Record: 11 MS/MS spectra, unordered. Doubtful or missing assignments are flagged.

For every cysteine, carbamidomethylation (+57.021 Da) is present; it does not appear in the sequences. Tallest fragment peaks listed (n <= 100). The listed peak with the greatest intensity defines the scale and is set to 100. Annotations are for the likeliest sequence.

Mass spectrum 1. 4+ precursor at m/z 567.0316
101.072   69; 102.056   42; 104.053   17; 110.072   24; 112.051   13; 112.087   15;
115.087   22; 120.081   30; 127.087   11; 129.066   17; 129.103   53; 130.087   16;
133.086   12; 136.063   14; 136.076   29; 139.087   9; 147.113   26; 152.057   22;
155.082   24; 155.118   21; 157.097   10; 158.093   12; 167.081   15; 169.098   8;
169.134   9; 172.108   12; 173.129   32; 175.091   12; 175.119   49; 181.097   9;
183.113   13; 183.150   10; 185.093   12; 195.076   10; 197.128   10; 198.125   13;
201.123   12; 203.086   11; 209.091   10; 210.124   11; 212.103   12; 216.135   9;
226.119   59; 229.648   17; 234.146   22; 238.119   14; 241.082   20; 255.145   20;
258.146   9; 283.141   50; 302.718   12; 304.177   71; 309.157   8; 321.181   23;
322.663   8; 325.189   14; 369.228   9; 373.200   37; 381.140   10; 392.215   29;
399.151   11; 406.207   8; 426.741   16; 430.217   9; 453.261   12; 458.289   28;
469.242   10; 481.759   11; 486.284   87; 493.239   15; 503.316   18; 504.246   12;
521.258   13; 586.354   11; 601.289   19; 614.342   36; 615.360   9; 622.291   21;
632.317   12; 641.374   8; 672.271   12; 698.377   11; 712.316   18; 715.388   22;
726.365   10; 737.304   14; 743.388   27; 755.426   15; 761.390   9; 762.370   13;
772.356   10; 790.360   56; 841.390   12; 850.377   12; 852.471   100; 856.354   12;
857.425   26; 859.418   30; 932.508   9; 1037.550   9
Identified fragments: imm Q at 101.072, imm R-NH3 at 112.087, y1-NH3 at 158.093, a2 at 169.134, y1 at 175.119, b2 at 197.128, y5 at 504.246, y6 at 632.317, b7-H2O at 672.271, b9-H2O at 856.354, y8 at 857.425
Candidate: VPS[Phospho]PAASPSPIPQVPQQSGGQR
Estimated probability: 25%
Close rivals: VPSPAAS[Phospho]PSPIPQVPQQSGGQR [25%]; VPSPAASPS[Phospho]PIPQVPQQSGGQR [10%]
These differ only in where the modification sits.

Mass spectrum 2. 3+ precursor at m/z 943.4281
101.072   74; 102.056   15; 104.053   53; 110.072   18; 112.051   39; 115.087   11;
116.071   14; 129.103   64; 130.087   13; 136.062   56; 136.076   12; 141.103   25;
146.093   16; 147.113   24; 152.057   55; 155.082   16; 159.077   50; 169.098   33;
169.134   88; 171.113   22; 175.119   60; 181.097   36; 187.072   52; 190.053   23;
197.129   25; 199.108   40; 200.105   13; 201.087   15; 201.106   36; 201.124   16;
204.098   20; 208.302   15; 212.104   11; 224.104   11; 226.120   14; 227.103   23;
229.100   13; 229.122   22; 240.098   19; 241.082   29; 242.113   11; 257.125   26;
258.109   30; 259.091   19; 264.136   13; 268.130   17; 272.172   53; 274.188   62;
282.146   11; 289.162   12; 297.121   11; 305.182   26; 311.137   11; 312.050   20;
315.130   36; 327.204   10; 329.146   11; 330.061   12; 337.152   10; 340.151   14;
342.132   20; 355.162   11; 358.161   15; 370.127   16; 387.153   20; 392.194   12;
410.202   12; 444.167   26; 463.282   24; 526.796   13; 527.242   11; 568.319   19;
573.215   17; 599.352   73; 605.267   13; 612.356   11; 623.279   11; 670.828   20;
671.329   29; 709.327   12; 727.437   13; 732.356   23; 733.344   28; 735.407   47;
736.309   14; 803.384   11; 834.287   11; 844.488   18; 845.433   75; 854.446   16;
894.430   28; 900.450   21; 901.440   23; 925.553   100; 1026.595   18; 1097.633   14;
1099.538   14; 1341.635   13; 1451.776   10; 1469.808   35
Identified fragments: imm Q at 101.072, imm E at 102.056, imm M at 104.053, y1 at 175.119, a2 at 201.106, int(PGS-H2O) at 224.104, b2 at 229.100, int(PGS) at 242.113, int(PPS-H2O) at 264.136, y2 at 274.188, int(PPS) at 282.146, int(PTK) at 327.204, int(PGSS) at 329.146, int(PPSQ) at 410.202, y8++ at 463.282, y5 at 599.352, y6 at 727.437, y14++ at 735.407, b8-H3PO4 at 834.287, y8 at 925.553, y9 at 1026.595, y10 at 1097.633, y14-H2O at 1451.776, y14 at 1469.808
Candidate: MPPSQS[Phospho]GS[Phospho]PGSSVPTSSATPTKPVEVR
Estimated probability: 30%
Close rivals: MPPS[Phospho]QSGS[Phospho]PGSSVPTSSATPTKPVEVR [25%]; MPPS[Phospho]QS[Phospho]GSPGSSVPTSSATPTKPVEVR [5%]; MPPSQSGS[Phospho]PGS[Phospho]SVPTSSATPTKPVEVR [5%]
These differ only in where the modification sits.

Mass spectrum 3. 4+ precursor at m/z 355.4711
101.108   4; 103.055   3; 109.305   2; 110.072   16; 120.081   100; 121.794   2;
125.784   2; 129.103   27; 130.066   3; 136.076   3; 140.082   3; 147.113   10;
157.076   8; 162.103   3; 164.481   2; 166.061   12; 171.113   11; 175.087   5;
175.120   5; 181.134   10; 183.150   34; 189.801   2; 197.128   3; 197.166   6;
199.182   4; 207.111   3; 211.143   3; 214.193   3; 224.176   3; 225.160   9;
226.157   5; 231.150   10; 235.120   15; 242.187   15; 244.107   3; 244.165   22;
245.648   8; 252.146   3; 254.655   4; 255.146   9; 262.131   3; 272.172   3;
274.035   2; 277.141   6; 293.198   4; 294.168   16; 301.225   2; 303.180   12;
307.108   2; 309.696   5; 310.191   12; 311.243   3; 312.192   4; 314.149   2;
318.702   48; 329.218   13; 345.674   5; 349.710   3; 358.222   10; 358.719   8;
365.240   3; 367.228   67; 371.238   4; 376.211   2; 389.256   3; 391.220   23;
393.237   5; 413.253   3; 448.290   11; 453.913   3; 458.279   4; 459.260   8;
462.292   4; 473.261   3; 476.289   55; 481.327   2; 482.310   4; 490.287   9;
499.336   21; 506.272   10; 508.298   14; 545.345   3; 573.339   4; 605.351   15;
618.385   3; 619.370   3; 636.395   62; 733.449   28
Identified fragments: a1 at 101.108, imm H at 110.072, imm F at 120.081, y1-H2O at 129.103, y1 at 147.113, int(PL-CO) at 183.150, int(VP) at 197.128, int(PL) at 211.143, a2 at 214.193, b2-H2O at 224.176, b2-NH3 at 225.160, y2-H2O at 226.157, int(PH) at 235.120, b2 at 242.187, y2 at 244.165, int(HR) at 294.168, a3 at 301.225, y5-NH3++ at 310.191, b3-NH3 at 312.192, y5++ at 318.702, b3 at 329.218, y6-NH3++ at 358.719, y6++ at 367.228, int(PHR) at 391.220, y10+++ at 393.237, a4 at 448.290, b4-H2O at 458.279, b4-NH3 at 459.260, b4 at 476.289, y4-H2O at 481.327, y4-NH3 at 482.310, int(PHRV) at 490.287, y4 at 499.336, a5 at 545.345, b5 at 573.339, y5-NH3 at 619.370, y5 at 636.395, y6 at 733.449
Candidate: KLSFPLPHRVPK
Estimated probability: 99%
Close rivals: nothing close
Elemental formula: C68H111N19O14
Order taken from the database: K1-L2, R9-V10

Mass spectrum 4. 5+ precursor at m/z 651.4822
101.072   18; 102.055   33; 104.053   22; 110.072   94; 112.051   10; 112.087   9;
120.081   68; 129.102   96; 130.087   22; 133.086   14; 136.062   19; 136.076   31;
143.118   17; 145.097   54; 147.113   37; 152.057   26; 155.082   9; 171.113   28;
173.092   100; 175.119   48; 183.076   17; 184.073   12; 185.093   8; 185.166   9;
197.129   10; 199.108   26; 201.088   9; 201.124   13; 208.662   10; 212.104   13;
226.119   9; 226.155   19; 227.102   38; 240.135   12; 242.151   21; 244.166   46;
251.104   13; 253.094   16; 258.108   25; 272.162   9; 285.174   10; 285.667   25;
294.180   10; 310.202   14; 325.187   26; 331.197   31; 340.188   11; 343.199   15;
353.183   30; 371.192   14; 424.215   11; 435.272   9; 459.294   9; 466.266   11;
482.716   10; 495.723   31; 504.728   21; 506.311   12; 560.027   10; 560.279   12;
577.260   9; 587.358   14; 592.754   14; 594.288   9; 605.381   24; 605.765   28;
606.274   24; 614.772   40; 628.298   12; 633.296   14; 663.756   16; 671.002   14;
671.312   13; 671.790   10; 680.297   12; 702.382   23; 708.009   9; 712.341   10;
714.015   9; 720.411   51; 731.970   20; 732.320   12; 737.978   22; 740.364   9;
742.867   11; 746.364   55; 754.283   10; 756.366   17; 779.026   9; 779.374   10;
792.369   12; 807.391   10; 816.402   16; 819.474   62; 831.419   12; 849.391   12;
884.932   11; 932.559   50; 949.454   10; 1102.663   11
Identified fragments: imm Q at 101.072, imm E at 102.055, imm M at 104.053, imm H at 110.072, imm R-NH3 at 112.087, y1-H2O at 129.102, y1-NH3 at 130.087, imm Y at 136.076, y1 at 147.113, b2-H3PO4 at 185.093, y2-H2O at 226.155, y2 at 244.166, y5-H2O++ at 285.174, y5-NH3++ at 285.667, y5++ at 294.180, y3 at 331.197, y4 at 459.294, b9-H3PO4++ at 504.728, y5 at 587.358, b11-H3PO4++ at 614.772, b6-H3PO4 at 628.298, b11++ at 663.756, b12-H3PO4++ at 680.297, y6 at 702.382, b7-H3PO4 at 756.366, y15++ at 792.369, y7 at 831.419, y16++ at 849.391
Candidate: T[Phospho]TSREAQHDYGMVNGSGHDADIEDQKSPK
Estimated probability: 55%
Close rivals: TT[Phospho]SREAQHDYGMVNGSGHDADIEDQKSPK [30%]; TTS[Phospho]REAQHDYGMVNGSGHDADIEDQKSPK [15%]
These differ only in where the modification sits.

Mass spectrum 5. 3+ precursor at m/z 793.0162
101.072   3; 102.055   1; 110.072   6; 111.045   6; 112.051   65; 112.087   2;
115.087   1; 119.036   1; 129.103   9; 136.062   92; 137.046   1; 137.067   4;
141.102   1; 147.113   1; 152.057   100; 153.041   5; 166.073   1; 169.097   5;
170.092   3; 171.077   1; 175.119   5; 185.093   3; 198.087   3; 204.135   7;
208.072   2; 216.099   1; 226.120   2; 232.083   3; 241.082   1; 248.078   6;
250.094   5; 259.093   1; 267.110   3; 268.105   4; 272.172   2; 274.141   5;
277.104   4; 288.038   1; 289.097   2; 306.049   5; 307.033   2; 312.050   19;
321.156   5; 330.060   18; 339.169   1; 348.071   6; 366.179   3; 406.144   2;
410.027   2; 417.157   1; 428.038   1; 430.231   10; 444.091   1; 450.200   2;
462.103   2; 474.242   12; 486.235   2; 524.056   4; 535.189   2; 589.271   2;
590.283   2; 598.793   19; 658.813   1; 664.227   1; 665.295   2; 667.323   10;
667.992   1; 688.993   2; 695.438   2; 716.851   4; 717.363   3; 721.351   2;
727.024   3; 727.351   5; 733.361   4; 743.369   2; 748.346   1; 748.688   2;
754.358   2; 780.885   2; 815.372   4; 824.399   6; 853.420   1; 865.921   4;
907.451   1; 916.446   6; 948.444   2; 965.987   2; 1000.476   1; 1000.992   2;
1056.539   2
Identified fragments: a1 at 101.072, imm E at 102.055, imm H at 110.072, imm R-NH3 at 112.087, y1 at 175.119, b2-H2O at 198.087, b2 at 216.099, y4 at 474.242, y8++ at 486.235, y5 at 589.271, y10-NH3++ at 590.283, y10++ at 598.793, y11-NH3++ at 658.813, y11++ at 667.323, y12++ at 716.851, y13++ at 780.885, y7 at 815.372, y14++ at 824.399, y16-CH4SO++ at 916.446, y16++ at 948.444
Candidate: QSS[Phospho]VTM[Oxidation]SQVHPQRPEDGNQR
Estimated probability: 75%
Close rivals: QS[Phospho]SVTM[Oxidation]SQVHPQRPEDGNQR [10%]
These differ only in where the modification sits.

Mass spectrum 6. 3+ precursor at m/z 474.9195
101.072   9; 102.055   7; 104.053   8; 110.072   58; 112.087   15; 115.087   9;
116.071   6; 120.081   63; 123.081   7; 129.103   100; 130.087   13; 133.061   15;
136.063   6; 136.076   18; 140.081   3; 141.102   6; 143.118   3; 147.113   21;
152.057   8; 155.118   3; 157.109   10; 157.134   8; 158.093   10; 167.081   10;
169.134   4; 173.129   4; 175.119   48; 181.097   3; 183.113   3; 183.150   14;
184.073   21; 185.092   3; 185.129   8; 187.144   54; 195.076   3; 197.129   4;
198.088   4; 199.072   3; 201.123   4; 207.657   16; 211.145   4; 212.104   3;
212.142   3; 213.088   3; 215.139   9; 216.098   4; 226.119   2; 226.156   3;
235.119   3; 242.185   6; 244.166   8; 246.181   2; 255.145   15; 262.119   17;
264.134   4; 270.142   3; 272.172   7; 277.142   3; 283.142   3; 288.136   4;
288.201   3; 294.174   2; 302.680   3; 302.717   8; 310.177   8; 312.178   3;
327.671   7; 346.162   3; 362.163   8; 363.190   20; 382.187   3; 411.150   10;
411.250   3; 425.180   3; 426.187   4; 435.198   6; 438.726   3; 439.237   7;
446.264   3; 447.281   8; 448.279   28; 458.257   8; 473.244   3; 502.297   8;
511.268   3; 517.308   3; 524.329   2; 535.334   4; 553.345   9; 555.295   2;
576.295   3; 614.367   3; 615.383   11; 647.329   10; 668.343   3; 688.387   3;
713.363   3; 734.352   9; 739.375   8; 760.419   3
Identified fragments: imm Q at 101.072, imm R-NH3 at 112.087, y1-H2O at 129.103, y1-NH3 at 130.087, y1 at 147.113, b2-NH3 at 183.113, y3++ at 187.144, y2-H2O at 242.185, b4++ at 262.119, b7++ at 426.187, b5-H3PO4 at 524.329
Candidate: KARS[Phospho]VNDAQLIK
Estimated probability: 55%
Close rivals: nothing close

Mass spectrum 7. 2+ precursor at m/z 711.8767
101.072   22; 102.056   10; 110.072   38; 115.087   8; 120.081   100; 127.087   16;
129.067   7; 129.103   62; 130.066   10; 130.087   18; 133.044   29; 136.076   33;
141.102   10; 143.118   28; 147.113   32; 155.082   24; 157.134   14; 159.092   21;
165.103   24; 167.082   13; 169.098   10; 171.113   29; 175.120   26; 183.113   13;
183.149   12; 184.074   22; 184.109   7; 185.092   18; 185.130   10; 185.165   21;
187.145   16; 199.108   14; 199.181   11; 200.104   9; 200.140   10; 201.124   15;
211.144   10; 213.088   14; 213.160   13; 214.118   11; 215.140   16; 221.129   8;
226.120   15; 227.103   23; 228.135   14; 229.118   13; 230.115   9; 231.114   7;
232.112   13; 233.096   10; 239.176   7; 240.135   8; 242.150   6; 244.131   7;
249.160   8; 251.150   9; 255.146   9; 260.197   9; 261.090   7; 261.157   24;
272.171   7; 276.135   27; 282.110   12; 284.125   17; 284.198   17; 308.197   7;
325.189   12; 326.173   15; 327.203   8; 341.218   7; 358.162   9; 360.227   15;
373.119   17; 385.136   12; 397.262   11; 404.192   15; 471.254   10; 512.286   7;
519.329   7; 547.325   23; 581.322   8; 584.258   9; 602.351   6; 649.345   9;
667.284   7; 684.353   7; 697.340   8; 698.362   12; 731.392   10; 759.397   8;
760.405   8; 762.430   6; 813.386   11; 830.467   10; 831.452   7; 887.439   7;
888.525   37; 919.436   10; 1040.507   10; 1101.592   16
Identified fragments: imm Q at 101.072, imm F at 120.081, y1-H2O at 129.103, y1-NH3 at 130.087, imm Y at 136.076, y1 at 147.113, y2 at 260.197, b2 at 276.135, b3 at 404.192, y5 at 581.322, y8 at 888.525
Candidate: FQQMPPLYSALK
Estimated probability: 99%
Close rivals: nothing close
Elemental formula: C67H103N15O17S
Order taken from the database: F1-Q2, P5-L7, Y8-A10

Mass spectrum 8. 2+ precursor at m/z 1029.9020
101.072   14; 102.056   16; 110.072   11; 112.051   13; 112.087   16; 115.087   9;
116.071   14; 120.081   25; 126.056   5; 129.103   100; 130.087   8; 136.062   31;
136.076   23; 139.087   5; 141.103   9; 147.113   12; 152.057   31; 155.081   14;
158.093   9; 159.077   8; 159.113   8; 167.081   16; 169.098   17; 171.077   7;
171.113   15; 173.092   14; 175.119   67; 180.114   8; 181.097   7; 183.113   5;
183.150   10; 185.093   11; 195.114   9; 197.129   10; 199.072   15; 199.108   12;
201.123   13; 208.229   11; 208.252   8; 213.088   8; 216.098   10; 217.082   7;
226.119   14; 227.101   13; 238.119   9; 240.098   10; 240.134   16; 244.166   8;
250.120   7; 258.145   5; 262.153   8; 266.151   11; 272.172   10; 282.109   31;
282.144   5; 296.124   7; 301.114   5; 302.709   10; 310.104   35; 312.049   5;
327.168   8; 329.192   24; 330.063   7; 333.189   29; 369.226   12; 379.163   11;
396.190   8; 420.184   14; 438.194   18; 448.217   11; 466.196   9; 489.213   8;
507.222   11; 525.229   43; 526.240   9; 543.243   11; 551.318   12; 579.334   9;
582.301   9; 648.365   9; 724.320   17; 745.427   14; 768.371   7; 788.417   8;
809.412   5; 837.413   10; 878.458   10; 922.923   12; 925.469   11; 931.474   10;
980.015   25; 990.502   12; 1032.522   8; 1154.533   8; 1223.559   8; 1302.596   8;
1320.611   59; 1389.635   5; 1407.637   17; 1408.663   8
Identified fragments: imm E at 102.056, imm R-NH3 at 112.087, imm F at 120.081, y1-NH3 at 158.093, y1 at 175.119, b2-H3PO4 at 199.072, y2 at 262.153, y3 at 333.189, y4 at 448.217, b5-H3PO4 at 543.243, y6 at 724.320, y14-H3PO4++ at 768.371, y7 at 837.413, y10 at 1154.533, y11-H3PO4 at 1223.559, y12-H3PO4 at 1320.611, y13-H3PO4 at 1407.637
Candidate: [Acetyl]-S[Phospho]SEKSPS[Phospho]TSEIFEDASR
Estimated probability: 45%
Close rivals: [Acetyl]-SSEKS[Phospho]PS[Phospho]TSEIFEDASR [25%]; [Acetyl]-SS[Phospho]EKSPS[Phospho]TSEIFEDASR [20%]
These differ only in where the modification sits.

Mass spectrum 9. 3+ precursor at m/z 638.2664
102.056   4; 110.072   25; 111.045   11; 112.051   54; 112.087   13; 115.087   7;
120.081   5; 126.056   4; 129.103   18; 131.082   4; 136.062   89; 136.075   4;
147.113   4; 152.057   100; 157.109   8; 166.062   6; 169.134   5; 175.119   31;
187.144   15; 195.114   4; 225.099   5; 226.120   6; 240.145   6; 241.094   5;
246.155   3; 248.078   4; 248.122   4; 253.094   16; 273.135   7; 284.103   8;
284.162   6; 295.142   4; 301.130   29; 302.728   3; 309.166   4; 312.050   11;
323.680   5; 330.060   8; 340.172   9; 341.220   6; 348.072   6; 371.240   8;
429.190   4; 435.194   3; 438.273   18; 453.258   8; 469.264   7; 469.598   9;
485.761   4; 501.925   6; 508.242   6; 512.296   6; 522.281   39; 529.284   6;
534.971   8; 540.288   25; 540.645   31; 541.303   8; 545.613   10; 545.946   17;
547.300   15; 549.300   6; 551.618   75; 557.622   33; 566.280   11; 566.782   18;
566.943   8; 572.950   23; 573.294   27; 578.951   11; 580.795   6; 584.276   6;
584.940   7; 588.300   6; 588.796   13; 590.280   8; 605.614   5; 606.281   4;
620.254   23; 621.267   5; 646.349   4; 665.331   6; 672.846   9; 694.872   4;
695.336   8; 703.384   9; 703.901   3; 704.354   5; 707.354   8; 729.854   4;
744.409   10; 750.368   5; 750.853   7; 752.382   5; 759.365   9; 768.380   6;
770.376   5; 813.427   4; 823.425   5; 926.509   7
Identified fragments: imm R-NH3 at 112.087, imm F at 120.081, y1-H2O at 157.109, y1 at 175.119, b2-CH4SO at 240.145, y3 at 371.240, y9++ at 485.761, y10++ at 529.284, precursor-H3PO4+++ at 605.614, y13-H3PO4++ at 672.846
Candidate: RM[Oxidation]S[Phospho]S[Phospho]FASANNGSRPVR
Estimated probability: 45%
Close rivals: RM[Oxidation]S[Phospho]SFAS[Phospho]ANNGSRPVR [35%]; RM[Oxidation]SS[Phospho]FAS[Phospho]ANNGSRPVR [5%]
These differ only in where the modification sits.

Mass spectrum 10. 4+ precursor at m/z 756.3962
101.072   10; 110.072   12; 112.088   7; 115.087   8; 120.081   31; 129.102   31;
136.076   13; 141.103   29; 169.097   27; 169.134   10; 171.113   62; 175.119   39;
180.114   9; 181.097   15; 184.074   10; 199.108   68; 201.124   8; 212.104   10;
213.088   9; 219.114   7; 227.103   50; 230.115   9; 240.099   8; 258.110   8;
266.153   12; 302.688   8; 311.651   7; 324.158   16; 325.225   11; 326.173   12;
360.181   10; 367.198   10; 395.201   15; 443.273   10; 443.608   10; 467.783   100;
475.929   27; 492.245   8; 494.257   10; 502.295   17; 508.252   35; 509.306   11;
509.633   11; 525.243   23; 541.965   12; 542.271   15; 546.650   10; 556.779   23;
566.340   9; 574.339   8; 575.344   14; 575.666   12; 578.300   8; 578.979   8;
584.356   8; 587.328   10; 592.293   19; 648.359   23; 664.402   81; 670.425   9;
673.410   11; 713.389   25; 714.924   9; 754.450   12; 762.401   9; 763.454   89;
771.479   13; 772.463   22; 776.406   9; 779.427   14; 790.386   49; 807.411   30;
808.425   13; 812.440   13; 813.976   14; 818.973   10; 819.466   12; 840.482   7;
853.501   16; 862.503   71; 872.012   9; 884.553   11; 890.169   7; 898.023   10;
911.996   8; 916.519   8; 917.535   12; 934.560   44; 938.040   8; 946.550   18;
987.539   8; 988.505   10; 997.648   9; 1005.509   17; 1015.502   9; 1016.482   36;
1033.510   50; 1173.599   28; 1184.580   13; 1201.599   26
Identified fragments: a1 at 101.072, imm R-NH3 at 112.088, int(PA-CO) at 141.103, int(PA) at 169.097, int(PT-CO) at 171.113, y1 at 175.119, int(PT-H2O) at 181.097, int(PT) at 199.108, int(PE) at 227.103, a2 at 230.115, b2-H2O at 240.099, b2 at 258.110, int(PPA) at 266.153, b5-NH3++ at 311.651, int(PEP) at 324.158, int(PVK) at 325.225, b6-NH3++ at 360.181, int(PAPT) at 367.198, b7-H2O++ at 395.201, y9++ at 467.783, y13+++ at 475.929, int(PPAPE) at 492.245, y10-H3PO4++ at 502.295, b9-H2O++ at 508.252, b4-NH3 at 525.243, y15+++ at 541.965, b4 at 542.271, b10-H2O++ at 556.779, y11-H3PO4++ at 566.340, y6 at 584.356, b11-H2O++ at 592.293, y13-H3PO4++ at 664.402, y13++ at 713.389, y14-H3PO4++ at 714.924, y15-H3PO4++ at 763.454, b7-NH3 at 790.386, b7 at 807.411, y15++ at 812.440, y16-H3PO4++ at 813.976, y17-H3PO4++ at 862.503, y18-H3PO4++ at 898.023, y9-NH3 at 917.535, y9 at 934.560, y19-H3PO4++ at 946.550, a9 at 1005.509, b9-H2O at 1015.502, b9-NH3 at 1016.482, b9 at 1033.510, a11 at 1173.599, b11-NH3 at 1184.580, b11 at 1201.599
Candidate: QEQRPPAPEPAPTPTPVKS[Phospho]PPRGPAALR
Estimated probability: 99%
Close rivals: nothing close
Elemental formula: C130H213N40O41P
Order taken from the database: Q1-E2, Q3-R4, P5-A7, P8-E9, P10-A11, P12-T13, P14-T15, P16-S19, P20-R22, G23-L27

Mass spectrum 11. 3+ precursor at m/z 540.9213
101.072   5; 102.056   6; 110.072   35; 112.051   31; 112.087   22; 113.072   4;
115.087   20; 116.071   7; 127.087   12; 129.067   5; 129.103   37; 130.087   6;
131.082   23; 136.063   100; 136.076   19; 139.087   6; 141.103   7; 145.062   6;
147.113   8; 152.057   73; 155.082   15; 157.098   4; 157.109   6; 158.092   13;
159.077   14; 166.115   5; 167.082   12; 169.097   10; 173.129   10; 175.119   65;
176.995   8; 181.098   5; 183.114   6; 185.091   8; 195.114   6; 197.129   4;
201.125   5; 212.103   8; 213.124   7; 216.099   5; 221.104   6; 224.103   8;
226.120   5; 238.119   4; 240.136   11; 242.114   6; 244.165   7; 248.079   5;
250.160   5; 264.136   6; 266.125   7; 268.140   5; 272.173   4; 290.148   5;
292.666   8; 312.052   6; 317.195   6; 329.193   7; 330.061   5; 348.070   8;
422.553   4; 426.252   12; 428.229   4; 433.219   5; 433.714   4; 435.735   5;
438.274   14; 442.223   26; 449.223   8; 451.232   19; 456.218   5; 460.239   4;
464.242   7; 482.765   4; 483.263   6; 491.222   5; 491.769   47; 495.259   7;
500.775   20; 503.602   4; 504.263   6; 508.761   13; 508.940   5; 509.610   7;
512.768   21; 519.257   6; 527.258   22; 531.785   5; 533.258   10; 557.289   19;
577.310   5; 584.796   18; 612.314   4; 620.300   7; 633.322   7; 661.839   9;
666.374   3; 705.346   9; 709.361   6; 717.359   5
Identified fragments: imm R-NH3 at 112.087, y1-H2O at 157.109, y1-NH3 at 158.092, y2++ at 166.115, a2 at 173.129, y1 at 175.119, b2-H2O at 183.114, b2 at 201.125, b3-H2O at 240.136, y4++ at 250.160, y9-H3PO4++ at 435.735, y8++ at 456.218, y10-H3PO4++ at 464.242, y11-H3PO4++ at 512.768, y13-H3PO4++ at 584.796, y14-H3PO4++ at 633.322, y15-H3PO4++ at 661.839, y16-H3PO4++ at 705.346
Candidate: LSGPSGPGGSSAS[Phospho]PARR
Estimated probability: 45%
Close rivals: LSGPSGPGGS[Phospho]SASPARR [30%]; LSGPSGPGGSS[Phospho]ASPARR [25%]
These differ only in where the modification sits.

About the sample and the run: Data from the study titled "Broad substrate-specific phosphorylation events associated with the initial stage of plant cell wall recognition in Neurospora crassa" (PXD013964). The sample was sourced from Neurospora crassa. Digestion was done with trypsin. Instrument for these spectra: Q Exactive.